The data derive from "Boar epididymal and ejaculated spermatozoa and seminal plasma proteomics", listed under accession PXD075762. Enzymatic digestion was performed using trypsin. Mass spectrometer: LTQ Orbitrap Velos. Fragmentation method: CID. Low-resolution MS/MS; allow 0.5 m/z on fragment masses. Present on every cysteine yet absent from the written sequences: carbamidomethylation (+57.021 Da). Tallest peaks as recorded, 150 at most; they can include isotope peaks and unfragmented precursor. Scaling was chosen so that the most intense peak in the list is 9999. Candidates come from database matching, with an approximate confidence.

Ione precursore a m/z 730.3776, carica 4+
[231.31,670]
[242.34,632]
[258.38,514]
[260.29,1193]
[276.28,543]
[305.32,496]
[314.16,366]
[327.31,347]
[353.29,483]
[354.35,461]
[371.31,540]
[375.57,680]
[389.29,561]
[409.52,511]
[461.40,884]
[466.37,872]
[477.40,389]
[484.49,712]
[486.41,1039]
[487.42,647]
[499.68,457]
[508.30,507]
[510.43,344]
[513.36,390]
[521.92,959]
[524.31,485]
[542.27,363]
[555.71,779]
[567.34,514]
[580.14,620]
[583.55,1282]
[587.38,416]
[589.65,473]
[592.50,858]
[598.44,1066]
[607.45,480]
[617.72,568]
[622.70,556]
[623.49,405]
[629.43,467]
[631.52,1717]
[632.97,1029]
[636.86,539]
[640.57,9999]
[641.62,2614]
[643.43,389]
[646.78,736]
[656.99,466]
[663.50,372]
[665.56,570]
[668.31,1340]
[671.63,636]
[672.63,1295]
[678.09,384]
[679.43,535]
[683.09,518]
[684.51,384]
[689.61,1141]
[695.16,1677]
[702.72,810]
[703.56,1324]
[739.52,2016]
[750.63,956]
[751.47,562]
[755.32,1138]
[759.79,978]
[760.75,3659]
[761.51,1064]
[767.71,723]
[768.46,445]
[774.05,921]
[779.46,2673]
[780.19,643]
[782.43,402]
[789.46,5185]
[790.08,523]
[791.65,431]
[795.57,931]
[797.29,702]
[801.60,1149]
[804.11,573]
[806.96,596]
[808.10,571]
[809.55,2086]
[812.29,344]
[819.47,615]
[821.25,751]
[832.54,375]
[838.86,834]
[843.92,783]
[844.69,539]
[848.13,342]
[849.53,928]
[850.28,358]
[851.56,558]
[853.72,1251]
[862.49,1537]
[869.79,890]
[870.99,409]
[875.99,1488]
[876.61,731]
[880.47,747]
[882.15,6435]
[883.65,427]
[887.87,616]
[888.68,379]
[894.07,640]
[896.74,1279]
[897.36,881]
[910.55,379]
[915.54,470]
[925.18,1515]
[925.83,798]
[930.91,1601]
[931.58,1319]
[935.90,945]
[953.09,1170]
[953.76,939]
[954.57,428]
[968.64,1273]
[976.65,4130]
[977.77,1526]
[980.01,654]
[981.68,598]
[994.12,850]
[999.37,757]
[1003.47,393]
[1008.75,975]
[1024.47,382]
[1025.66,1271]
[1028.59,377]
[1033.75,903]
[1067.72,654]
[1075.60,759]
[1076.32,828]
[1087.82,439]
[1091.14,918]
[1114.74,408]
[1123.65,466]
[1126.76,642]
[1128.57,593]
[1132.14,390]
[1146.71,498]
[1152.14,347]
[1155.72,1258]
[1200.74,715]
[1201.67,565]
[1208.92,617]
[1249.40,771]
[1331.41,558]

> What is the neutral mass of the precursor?
Evaluating 4 × (m/z − 1.00728) gives 2917.481 Da.

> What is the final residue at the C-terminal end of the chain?
It is lysine (K).

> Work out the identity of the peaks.
640.57: y6
882.15: y24^3
760.75: b20^3
641.62: y6 M+1
809.55: y15-18^2
739.52: y7
583.55: y5
968.64: y9
1025.66: y10
1155.72: b10
853.72: y8
260.29: y2
486.41: y4 or b4
521.92: b9^2
849.53: y23^3 or b23^3
1033.75: b18^2
1126.76: y11
276.28: b2
629.43: b5-17

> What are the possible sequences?
KFPLCDGSHIKHNEETGDNVGPLIIK (prob. 99%)

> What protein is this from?
CDGSH iron-sulfur domain-containing protein 2 (A0A8D1FI88), residues 106 to 131 (other genes whose proteins hold it: 3).

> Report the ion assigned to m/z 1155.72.
The peak at m/z 1155.72 comes from b10, that is, the first 10 residues (KFPLCDGSHI), charge 1+.